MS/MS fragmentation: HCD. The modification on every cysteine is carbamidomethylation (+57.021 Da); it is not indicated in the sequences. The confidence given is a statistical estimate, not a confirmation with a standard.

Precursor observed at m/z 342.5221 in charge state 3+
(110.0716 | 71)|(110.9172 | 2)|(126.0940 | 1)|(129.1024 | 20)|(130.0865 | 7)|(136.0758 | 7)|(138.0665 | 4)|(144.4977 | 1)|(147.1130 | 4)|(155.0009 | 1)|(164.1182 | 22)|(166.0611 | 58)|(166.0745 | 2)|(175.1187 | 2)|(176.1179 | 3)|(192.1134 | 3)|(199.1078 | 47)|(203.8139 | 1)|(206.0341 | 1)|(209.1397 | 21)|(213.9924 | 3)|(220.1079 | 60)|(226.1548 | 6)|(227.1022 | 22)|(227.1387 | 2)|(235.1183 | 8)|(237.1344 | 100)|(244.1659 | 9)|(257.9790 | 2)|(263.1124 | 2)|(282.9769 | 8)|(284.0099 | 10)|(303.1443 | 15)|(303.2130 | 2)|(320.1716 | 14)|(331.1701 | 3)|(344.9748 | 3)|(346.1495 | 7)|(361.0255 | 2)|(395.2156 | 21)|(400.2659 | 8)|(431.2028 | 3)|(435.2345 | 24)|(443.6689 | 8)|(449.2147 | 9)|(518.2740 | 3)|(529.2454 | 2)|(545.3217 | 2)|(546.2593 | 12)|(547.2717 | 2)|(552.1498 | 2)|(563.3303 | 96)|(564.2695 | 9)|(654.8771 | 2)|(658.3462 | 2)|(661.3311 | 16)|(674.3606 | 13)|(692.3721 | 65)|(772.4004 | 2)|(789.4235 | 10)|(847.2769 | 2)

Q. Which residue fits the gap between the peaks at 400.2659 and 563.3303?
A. The residue mass of tyrosine (Y) is 163.0633, which matches the gap of 163.0644.

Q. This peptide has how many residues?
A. 8 residues long.

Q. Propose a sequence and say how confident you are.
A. VHPEYRPK
Confidence: 0.99

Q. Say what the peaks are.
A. 237.13 b2 | 563.33 y4 | 110.07 immonium H | 692.37 y5 | 199.11 int PE-CO | 227.10 int PE | 209.14 a2 | 395.22 y6 2+ | 129.10 y1-H2O | 320.17 int YR | 674.36 y5-H2O | 789.42 y6 | 449.21 int EYR | 244.17 y2 | 235.12 int HP | 400.27 y3 | 136.08 immonium Y | 130.09 y1-NH3 | 226.15 y2-H2O | 147.11 y1 | 431.20 int EYR-H2O | 772.40 y6-NH3 | 545.32 y4-H2O | 227.14 y2-NH3

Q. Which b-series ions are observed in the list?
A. b2.

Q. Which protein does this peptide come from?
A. Casein kinase II subunit beta (CSNK2B, P67870), residues 170 to 177.